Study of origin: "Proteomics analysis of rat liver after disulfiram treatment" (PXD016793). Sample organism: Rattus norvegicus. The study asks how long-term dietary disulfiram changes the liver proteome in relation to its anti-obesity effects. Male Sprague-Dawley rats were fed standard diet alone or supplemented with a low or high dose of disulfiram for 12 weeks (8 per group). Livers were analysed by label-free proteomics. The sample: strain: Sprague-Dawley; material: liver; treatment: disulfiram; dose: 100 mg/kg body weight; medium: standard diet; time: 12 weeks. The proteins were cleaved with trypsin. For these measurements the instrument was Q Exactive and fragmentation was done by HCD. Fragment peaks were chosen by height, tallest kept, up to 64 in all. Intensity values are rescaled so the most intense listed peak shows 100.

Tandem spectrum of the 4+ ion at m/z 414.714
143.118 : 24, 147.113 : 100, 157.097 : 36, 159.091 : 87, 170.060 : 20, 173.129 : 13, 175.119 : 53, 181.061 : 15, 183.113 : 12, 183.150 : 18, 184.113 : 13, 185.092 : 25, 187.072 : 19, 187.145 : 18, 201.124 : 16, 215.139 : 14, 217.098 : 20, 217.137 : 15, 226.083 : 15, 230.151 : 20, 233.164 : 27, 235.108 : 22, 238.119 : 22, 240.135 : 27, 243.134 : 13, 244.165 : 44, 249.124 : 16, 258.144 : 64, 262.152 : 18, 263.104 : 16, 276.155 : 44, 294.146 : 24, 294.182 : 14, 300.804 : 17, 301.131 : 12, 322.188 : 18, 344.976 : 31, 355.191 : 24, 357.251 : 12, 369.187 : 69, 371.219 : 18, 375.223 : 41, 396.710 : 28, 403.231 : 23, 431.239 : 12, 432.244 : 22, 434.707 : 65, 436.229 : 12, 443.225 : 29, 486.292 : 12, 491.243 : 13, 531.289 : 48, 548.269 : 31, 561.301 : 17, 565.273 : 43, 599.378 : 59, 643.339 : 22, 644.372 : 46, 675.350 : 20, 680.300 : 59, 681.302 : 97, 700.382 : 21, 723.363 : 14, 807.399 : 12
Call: RKEGEHMINWVEK 99%
PTMs: none
Elemental formula: C72H114N22O21S
Calculated mass: 1654.8250 Da
Share of listed intensity explained: 29%
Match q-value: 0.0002
Precursor neutral mass: 1654.827 Da
Identified fragments: y1 at 147.113, W immonium at 159.091, y2-18 at 258.144, y2 at 276.155, b6^2+ at 369.187, y3 at 375.223, b7^2+ at 434.707, b9^2+ at 548.269, y4 at 561.301, y5 at 675.350